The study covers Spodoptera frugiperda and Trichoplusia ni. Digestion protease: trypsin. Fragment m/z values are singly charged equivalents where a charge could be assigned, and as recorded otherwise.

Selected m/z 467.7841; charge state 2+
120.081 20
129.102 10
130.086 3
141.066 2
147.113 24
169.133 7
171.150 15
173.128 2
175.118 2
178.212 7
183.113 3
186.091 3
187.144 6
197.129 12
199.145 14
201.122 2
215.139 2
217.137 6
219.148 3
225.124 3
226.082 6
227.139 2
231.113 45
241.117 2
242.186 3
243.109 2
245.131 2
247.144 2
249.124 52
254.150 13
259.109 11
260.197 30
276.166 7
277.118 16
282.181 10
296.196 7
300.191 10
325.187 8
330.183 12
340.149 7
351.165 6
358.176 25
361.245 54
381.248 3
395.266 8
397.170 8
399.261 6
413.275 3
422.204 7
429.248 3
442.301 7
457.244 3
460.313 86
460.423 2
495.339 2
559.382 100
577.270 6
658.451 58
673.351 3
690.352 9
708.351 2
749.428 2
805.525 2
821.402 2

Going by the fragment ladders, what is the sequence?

The precursor m/z of 467.7841 at charge 2+ translates to a neutral mass of 933.554 Da.

Start at 19.018 (water plus a proton) and follow the y series from the C-terminus:
y1 147.113: +128.095 = K
y2 260.197: +113.084 = L/I
y3 361.245: +101.048 = T
y4 460.313: +99.068 = V
y5 559.382: +99.069 = V
y6 658.451: +99.069 = V
y7 805.525: +147.074 = F
Remaining mass between the last y ion and MH+: 129.04 = E

The peptide that matches is EFVVVTLK, with a calculated mass of 933.554 Da. These steps cannot tell L from I.

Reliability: secure
What each peak is: [(120.081, "immonium F"), (129.102, "y1-18"), (130.086, "y1-17"), (147.113, "y1"), (171.150, "internal VV-28"), (173.128, "internal VT-28"), (183.113, "internal VT-18"), (187.144, "internal TL-28"), (197.129, "internal TL-18"), (199.145, "internal VV"), (201.122, "internal VT"), (215.139, "internal TL"), (219.148, "internal FV-28"), (242.186, "y2-18"), (247.144, "internal FV"), (249.124, "a2"), (259.109, "b2-18"), (260.197, "y2"), (277.118, "b2"), (282.181, "internal VVT-18"), (300.191, "internal VVT"), (358.176, "b3-18"), (361.245, "y3"), (399.261, "internal VVVT"), (413.275, "internal VVTL"), (442.301, "y4-18"), (457.244, "b4-18"), (460.313, "y4"), (559.382, "y5"), (658.451, "y6"), (805.525, "y7")]